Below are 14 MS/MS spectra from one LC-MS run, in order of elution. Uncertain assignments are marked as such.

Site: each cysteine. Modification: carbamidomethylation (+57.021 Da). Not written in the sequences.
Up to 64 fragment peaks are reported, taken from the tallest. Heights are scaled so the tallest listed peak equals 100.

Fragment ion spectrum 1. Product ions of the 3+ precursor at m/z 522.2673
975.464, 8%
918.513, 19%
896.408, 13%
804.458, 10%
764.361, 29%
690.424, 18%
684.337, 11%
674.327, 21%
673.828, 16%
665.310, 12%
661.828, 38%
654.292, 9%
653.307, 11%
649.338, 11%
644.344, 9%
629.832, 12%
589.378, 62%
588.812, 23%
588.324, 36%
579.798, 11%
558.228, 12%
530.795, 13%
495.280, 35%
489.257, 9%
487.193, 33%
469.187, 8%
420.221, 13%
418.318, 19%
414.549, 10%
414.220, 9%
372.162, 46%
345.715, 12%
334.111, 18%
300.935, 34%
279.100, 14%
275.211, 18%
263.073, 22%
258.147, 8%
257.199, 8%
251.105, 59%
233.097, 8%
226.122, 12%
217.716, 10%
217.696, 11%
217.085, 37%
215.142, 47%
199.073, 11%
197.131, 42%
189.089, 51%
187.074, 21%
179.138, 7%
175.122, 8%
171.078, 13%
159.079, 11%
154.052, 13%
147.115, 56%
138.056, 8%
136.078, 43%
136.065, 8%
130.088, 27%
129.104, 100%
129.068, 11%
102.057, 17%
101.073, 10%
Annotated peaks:
mz,ion
147.115,y1
275.211,y2
589.378,y6
690.424,y7
345.715,y7++
804.458,y8
918.513,y9
495.280,y10++
530.795,y11++
661.828,y13++
129.104,y1-H2O
130.088,y1-NH3
257.199,y2-H2O
579.798,y12-NH3++
629.832,y13-CH4SO++
653.307,y13-NH3++
372.162,b3-H2O
487.193,b4-H2O
558.228,b5-H2O
102.057,a1
215.142,a2
258.147,internal SAV
334.111,internal M[+15.9949]DA
Suggested sequence: EIM[+15.9949]DAANNTGSAVKK (near certain)
Modified residues: oxidation on M3 | Monoisotopic mass: 1563.7563 Da | Cleavages seen: 9 of 14 | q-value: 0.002

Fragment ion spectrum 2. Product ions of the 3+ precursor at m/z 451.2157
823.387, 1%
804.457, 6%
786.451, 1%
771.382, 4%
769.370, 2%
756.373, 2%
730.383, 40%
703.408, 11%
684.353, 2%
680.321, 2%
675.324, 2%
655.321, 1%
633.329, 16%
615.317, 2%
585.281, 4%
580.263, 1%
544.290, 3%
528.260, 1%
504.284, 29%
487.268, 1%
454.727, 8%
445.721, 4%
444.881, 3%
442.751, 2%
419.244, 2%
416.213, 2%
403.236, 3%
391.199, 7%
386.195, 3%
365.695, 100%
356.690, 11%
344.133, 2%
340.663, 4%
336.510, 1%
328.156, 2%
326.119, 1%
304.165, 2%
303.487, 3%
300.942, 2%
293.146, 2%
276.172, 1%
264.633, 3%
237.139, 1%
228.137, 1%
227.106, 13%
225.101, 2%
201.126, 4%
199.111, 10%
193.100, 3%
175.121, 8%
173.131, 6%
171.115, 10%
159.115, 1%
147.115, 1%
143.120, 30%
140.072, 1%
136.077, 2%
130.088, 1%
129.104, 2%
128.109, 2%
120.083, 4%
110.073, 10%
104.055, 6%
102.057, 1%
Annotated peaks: no ion series assigned
Suggested sequence: no confident match

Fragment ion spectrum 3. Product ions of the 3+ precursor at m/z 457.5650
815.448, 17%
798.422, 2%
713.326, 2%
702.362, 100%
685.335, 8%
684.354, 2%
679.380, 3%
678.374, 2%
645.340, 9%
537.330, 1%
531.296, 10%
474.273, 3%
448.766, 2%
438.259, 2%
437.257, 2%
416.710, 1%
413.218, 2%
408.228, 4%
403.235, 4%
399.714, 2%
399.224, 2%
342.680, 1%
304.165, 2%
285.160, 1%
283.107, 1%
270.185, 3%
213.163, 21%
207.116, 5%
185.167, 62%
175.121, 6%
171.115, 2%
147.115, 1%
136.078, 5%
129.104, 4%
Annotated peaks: no ion series assigned
Suggested sequence: unidentified

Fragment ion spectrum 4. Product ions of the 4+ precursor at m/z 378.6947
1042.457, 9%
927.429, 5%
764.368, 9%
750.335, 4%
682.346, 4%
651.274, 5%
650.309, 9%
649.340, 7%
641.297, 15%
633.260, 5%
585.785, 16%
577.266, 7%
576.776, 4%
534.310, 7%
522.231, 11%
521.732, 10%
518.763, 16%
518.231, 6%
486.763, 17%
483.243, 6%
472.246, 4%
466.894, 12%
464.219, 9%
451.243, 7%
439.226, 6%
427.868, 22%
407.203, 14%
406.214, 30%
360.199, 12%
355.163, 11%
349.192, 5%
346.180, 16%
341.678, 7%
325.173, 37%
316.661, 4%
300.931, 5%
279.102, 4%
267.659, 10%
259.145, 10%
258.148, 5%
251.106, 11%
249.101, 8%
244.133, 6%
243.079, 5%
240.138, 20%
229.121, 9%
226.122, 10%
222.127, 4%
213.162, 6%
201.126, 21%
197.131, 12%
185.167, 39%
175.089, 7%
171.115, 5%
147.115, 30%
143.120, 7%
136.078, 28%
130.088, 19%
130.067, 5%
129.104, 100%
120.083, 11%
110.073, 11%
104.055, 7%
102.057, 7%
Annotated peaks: no ion series assigned
Suggested sequence: no peptide assigned

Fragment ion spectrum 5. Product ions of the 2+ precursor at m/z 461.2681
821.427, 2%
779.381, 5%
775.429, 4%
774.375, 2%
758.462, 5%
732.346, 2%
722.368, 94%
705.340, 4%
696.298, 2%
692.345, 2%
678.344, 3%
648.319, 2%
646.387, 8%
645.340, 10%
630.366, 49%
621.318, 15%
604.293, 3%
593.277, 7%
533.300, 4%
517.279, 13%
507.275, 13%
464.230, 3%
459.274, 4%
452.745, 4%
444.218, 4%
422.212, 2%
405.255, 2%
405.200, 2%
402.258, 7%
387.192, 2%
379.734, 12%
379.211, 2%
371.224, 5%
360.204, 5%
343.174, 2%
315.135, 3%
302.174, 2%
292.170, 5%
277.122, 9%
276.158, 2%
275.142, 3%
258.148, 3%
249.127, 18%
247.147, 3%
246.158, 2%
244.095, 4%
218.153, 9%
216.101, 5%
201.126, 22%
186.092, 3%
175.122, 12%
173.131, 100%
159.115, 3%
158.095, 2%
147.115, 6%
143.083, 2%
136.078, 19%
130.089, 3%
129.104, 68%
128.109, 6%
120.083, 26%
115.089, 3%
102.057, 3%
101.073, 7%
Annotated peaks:
mz,ion
175.122,y1
517.279,y4
630.366,y5
758.462,y6
379.734,y6++
292.170,b2
405.255,b3
158.095,y1-NH3
371.224,y6-NH3++
275.142,b2-NH3
101.073,imm. Q
136.078,imm. Y
Suggested sequence: YKLDQVR (toss-up)
Likely also present: FEIKEEK (2+, m/z 461.75): y1 147.115, y2 276.158, b2 277.122, y3 405.200, y4 533.300, y5 646.387, y6 775.429

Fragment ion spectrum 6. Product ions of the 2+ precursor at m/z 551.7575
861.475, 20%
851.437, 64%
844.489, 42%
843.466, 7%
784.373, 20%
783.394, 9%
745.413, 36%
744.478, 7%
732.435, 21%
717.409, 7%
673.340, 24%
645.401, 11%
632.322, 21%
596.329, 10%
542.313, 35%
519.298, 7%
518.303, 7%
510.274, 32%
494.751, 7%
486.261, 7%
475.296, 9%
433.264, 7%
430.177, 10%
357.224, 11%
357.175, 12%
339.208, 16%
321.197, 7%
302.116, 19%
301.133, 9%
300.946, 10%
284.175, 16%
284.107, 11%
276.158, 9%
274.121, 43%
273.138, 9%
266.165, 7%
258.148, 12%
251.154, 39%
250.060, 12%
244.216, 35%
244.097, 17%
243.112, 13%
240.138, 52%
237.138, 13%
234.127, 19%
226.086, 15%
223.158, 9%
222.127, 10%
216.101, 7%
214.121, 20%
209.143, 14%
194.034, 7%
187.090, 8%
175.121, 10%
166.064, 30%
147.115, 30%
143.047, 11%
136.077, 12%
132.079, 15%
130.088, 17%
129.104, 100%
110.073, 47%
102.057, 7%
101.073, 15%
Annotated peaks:
mz,ion
147.115,y1
284.175,y2
510.274,y4
673.340,y5
302.116,b2
430.177,b3
129.104,y1-H2O
130.088,y1-NH3
266.165,y2-H2O
783.394,y6-H2O
784.373,y6-NH3
284.107,b2-H2O
274.121,a2
101.073,imm. Q
102.057,imm. E
110.073,imm. H
136.077,imm. Y
Suggested sequence: DWQYPEHK (very likely)
Modified residues: none | Monoisotopic mass: 1101.4880 Da | Cleavages seen: 5 of 7 | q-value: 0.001
Likely also present: NQESGLTNIK (2+, m/z 552.30): b2 243.112, y4 475.296, y6 645.401, y7 732.435, y8 861.475

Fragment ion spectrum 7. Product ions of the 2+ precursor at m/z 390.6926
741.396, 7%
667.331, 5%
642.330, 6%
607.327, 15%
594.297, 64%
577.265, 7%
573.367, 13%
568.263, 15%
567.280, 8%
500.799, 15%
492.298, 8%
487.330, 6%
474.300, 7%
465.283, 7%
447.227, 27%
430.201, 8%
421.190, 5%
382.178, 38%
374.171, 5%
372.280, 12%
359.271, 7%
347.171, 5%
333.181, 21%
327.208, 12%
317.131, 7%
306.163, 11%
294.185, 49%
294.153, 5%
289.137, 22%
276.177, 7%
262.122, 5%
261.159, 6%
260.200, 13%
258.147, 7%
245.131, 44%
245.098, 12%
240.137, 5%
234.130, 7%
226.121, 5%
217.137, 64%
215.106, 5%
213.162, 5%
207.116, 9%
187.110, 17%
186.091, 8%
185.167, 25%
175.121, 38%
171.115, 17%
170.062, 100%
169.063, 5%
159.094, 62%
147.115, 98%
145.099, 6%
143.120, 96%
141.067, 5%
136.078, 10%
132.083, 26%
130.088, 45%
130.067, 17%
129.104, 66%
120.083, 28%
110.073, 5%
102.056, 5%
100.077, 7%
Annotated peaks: no ion series assigned
Suggested sequence: unidentified

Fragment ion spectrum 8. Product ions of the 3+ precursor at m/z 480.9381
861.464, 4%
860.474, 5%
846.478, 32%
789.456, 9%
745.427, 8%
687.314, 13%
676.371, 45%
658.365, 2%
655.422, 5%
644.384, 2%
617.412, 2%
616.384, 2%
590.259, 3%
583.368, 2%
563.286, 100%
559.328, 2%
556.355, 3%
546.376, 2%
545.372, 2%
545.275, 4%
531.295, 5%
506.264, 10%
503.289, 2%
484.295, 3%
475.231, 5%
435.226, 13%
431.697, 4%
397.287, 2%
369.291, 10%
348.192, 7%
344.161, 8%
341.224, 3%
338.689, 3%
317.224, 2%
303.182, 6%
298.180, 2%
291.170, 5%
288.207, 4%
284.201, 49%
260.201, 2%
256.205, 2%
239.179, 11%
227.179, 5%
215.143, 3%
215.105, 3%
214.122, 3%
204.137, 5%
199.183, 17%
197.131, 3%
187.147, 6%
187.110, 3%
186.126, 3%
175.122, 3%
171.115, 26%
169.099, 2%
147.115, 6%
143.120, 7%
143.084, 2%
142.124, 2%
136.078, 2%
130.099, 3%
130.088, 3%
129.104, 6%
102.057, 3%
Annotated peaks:
mz,ion
175.122,y1
475.231,y4
590.259,y5
687.314,y6
344.161,y6++
186.126,b2
556.355,b6
655.422,b7
169.099,b2-NH3
102.057,imm. E
Suggested sequence: GKSVLAVVPDNGER (very likely)
Modified residues: none | Monoisotopic mass: 1439.7732 Da | Cleavages seen: 7 of 13 | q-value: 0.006
Likely also present: LTTIIDQR (2+, m/z 480.29): b2 215.143, y2 303.182, y4 531.295, y5 644.384, y6 745.427, y7 846.478

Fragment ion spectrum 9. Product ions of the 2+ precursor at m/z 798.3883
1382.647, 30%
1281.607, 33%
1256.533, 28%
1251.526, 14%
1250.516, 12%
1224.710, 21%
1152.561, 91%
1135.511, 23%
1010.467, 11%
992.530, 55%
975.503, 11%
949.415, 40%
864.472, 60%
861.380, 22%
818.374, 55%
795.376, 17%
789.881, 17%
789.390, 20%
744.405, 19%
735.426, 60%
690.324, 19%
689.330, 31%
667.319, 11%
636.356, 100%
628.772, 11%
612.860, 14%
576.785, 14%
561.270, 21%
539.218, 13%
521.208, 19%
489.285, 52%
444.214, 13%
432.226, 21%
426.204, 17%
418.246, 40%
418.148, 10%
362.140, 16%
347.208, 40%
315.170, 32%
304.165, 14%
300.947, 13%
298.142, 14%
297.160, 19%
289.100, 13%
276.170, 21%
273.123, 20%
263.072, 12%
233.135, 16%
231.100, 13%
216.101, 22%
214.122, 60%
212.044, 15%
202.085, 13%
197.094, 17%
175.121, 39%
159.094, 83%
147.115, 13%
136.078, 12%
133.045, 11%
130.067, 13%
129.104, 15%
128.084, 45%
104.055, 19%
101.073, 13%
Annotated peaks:
mz,ion
175.121,y1
304.165,y2
1152.561,y10
576.785,y10++
1281.607,y11
315.170,b3
444.214,b4
297.160,b3-H2O
298.142,b3-NH3
426.204,b4-H2O
789.390,prec-H2O++
789.881,prec-NH3++
104.055,imm. M
Suggested sequence: INSERNM[+15.9949]SSSIGER (long shot)

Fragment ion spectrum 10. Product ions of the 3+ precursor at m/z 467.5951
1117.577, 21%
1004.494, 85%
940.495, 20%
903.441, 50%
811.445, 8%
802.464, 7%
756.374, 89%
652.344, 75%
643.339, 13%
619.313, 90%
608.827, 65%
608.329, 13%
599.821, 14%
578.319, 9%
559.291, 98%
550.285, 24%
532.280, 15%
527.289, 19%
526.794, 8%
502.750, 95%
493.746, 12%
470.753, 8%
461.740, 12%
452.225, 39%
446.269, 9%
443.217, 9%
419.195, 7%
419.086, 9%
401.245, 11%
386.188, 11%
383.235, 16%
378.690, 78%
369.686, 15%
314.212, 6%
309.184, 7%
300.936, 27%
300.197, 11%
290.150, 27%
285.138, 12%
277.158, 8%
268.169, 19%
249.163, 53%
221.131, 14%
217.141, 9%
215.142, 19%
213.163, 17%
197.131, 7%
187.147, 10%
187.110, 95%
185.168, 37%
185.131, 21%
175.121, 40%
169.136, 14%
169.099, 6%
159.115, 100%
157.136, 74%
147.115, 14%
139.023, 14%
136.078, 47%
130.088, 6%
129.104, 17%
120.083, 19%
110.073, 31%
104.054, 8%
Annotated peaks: no ion series assigned
Suggested sequence: no confident match

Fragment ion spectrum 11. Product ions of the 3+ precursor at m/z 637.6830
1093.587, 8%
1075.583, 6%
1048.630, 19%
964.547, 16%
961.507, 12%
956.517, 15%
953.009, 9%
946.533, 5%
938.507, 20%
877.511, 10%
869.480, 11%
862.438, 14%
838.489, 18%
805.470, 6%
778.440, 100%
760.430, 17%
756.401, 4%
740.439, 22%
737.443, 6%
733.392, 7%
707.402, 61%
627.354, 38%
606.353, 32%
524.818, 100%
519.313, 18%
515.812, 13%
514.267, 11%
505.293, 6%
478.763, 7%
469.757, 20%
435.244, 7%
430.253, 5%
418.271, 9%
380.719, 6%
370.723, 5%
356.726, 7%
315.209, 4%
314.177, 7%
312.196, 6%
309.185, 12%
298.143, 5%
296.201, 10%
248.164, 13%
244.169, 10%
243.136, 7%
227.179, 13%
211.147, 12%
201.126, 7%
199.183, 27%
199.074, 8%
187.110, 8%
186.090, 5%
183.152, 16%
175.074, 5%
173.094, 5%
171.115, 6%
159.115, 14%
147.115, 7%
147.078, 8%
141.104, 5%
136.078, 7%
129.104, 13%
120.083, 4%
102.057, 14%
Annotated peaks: no ion series assigned
Suggested sequence: no reliable match

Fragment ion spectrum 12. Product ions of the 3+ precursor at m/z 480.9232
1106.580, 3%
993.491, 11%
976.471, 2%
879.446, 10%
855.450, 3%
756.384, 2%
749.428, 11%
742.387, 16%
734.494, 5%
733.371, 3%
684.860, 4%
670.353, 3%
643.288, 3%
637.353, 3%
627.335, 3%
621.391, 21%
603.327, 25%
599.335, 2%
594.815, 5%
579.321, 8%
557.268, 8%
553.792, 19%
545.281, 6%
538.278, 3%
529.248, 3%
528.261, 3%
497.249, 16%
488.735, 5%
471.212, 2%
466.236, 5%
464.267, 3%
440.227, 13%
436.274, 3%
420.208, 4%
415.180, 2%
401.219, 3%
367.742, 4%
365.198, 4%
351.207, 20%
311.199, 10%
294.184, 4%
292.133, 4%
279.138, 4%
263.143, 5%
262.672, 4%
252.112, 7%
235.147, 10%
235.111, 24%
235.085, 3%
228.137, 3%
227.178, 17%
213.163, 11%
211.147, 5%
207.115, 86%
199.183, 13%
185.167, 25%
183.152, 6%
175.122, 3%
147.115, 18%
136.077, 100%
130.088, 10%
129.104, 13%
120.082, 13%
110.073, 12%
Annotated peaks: no ion series assigned
Suggested sequence: no reliable match

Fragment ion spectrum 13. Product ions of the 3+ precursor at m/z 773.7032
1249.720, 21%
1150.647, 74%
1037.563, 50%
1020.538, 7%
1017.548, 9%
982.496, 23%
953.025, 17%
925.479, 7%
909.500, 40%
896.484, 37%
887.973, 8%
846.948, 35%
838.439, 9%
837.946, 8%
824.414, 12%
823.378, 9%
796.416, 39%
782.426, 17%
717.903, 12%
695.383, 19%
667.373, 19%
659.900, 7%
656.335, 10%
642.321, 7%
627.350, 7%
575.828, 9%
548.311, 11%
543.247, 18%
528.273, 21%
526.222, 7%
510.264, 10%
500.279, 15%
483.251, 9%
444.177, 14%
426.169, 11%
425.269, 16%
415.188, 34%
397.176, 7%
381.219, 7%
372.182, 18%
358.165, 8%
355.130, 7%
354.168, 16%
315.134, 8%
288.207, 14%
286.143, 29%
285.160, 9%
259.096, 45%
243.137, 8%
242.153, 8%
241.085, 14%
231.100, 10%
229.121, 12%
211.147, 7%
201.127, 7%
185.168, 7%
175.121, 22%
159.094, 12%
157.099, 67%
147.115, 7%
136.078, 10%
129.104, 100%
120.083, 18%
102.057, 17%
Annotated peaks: no ion series assigned
Suggested sequence: not identified

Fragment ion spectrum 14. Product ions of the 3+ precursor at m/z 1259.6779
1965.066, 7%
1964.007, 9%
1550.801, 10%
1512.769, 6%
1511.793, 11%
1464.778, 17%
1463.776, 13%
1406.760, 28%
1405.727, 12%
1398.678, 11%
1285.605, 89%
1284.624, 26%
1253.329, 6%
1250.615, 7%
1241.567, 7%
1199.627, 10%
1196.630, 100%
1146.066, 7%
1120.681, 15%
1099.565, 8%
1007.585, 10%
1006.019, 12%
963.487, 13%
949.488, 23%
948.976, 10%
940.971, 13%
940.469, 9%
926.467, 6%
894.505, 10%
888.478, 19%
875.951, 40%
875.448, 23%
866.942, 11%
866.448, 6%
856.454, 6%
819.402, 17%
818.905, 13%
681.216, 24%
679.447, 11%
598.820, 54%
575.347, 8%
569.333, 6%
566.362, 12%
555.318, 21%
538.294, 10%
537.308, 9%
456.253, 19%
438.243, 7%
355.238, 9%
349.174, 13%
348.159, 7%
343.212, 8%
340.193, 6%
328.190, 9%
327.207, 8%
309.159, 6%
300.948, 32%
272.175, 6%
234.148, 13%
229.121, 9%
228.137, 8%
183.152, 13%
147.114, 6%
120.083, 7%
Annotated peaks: no ion series assigned
Suggested sequence: unknown

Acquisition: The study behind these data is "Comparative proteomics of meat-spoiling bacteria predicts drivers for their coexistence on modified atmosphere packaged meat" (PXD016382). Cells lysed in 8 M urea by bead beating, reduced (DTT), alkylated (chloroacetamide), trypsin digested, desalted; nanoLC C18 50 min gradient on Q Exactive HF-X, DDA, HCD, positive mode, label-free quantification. Enzymatic digestion was performed using trypsin. Mass spectrometer Q Exactive HF-X, fragmentation HCD.